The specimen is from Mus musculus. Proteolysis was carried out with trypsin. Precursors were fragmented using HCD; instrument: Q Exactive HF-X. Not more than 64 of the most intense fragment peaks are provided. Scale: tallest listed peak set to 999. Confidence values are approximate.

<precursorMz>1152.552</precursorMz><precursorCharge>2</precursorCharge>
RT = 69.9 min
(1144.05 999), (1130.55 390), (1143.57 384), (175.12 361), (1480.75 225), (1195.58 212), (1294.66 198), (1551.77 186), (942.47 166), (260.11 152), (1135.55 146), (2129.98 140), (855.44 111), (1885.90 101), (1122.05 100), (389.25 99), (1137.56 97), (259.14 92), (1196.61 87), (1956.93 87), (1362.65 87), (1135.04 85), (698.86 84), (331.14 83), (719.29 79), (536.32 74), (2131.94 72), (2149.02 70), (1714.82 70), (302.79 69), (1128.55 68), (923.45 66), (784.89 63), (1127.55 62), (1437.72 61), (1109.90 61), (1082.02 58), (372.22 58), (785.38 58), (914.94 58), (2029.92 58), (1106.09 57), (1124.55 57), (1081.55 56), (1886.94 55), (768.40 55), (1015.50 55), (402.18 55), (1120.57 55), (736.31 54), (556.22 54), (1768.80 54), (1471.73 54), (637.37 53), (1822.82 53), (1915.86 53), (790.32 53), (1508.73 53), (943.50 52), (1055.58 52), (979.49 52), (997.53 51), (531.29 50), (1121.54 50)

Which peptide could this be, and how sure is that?
GMAAAGNYAWVNRSSMTFLTR
Conf.: 99%

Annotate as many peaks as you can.
175.12 [y1] | 389.25 [y3] | 536.32 [y4] | 637.37 [y5] | 768.40 [y6] | 855.44 [y7] | 942.47 [y8] | 784.89 [y13++] | 923.45 [y15++] | 260.11 [b3] | 331.14 [b4] | 402.18 [b5] | 736.31 [b8] | 1362.65 [b13] | 1768.80 [b17] | 1915.86 [b18] | 2129.98 [b20] | 259.14 [y2-NH3] | 372.22 [y3-NH3] | 1081.55 [y9-NH3] | 1195.58 [y10-NH3] | 1294.66 [y11-NH3] | 1480.75 [y12-NH3] | 1551.77 [y13-NH3] | 1714.82 [y14-NH3] | 914.94 [y15-NH3++] | 1885.90 [y16-NH3] | 1956.93 [y17-NH3] | 556.22 [b7-NH3] | 719.29 [b8-NH3] | 790.32 [b9-NH3] | 1143.57 [precursor-H2O++] | 1144.05 [precursor-NH3++]

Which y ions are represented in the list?
y1, y3, y4, y5, y6, y7, y8, y13 and y15.